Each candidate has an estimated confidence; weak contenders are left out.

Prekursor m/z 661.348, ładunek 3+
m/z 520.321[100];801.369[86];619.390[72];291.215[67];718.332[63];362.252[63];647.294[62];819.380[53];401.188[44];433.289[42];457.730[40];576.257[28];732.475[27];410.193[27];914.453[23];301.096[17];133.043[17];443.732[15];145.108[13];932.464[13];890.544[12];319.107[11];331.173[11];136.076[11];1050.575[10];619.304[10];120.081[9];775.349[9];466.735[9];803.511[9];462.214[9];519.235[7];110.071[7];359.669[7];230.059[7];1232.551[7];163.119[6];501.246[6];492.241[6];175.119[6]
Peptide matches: {"(+144.10)-ADMGGAATIC(+57.02)SAIVSAAK(+144.10)": 0.99}
Chemical formula: C77[13C]6H144N22[15N]2O27S2; Monoisotopic mass: 1981.0216 Da; Bonds covered: 16 of 17; From protein: Cytosol aminopeptidase (Lap3, Q9CPY7); Position in protein: 304-321; Observed mass: 1981.022 Da; Order taken from the database: A1-D2
Explained peaks: {"C(cam) immonium": 133.04, "cleaved tag": 145.11, "y1+": 291.22, "int(C(+57.02)SA-H2O)": 301.10, "int(C(+57.02)SA)": 319.11, "b2+": 331.17, "y2+": 362.25, "y3+": 433.29, "b3+": 462.21, "b4+": 519.24, "y4+": 520.32, "b5+": 576.26, "y5+": 619.39, "b6+": 647.29, "b7+": 718.33, "y6+": 732.48, "b8-H2O+": 801.37, "y7+": 803.51, "b8+": 819.38, "y8+": 890.54, "b9-H2O+": 914.45, "b9+": 932.46, "y9+": 1050.58, "b12-H2O+": 1232.55}

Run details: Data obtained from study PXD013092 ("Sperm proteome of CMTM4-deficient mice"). organism=Mus musculus. Experimental condition: material: sperm; itraq mix: Cmtm4 knockout and wild type. The sample was digested using trypsin. Note that the instrument was Q Exactive.